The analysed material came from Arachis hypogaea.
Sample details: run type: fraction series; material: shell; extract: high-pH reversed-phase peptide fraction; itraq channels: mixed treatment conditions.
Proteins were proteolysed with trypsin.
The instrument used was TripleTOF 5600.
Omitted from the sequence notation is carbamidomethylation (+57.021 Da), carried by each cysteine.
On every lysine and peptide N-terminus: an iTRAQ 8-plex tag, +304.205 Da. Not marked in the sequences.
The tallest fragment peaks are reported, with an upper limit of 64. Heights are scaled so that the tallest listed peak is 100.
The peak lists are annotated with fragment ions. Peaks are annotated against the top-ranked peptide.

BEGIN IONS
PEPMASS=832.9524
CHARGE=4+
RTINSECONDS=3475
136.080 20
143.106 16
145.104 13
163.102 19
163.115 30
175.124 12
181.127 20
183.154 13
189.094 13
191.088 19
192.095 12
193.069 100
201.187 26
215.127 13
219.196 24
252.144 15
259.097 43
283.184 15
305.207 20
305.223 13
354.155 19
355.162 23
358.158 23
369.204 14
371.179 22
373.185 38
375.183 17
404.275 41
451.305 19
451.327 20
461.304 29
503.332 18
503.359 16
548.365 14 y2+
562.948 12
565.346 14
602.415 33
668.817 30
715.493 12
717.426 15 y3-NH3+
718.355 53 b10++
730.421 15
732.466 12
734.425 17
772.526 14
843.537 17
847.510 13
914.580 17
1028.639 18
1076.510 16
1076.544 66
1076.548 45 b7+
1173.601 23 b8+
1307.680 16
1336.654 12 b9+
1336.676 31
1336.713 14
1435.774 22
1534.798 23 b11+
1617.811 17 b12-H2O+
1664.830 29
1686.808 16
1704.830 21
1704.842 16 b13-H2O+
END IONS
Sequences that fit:
1. RPASNMDPYVVTSMIAETTILWKP (highly likely)
PTMs: only the fixed ones | Chemical formula: C136[13C]14H242N36[15N]2O42S2 | Calculated mass: 3327.7821 Da | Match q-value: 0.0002 | Neutral mass: 3327.780 Da | Stretches of unproven order: R1-D7, T12-W22, K23-P24